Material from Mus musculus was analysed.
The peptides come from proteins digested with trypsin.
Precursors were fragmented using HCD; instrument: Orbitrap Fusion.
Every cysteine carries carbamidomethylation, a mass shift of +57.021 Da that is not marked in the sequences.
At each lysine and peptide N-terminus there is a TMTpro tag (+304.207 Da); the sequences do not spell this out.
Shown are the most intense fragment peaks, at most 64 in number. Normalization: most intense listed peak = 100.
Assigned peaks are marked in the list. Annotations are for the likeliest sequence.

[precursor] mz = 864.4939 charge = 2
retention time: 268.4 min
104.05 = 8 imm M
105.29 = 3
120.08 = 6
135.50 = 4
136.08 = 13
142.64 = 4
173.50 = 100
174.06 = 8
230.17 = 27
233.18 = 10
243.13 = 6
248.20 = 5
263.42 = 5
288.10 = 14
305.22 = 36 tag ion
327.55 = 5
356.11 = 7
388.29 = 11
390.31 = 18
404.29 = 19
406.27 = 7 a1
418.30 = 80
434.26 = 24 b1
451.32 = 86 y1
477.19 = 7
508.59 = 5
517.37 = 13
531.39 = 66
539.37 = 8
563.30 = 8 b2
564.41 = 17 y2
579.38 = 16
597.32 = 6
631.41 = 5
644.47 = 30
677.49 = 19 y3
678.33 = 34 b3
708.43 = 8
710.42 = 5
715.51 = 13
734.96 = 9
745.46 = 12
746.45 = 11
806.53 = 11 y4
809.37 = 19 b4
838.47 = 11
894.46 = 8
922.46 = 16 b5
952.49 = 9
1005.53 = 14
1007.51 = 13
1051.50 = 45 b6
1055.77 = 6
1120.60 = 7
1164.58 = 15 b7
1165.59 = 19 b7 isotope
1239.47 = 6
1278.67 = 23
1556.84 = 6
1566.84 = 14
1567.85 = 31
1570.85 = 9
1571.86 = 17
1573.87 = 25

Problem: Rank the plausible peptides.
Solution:
  EEDMLELLK (near certain, 99%)

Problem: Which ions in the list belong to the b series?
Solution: b1, b2, b3, b4, b5, b6 and b7.

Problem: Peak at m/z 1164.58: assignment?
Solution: It is b7 at m/z 1164.58: the first 7 residues (EEDMLEL), charge 1+.

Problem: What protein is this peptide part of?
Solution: General transcription factor IIE subunit 1 (Gtf2e1, Q9D0D5), residues 45 to 53; the same sequence is also encoded elsewhere (other genes: 1).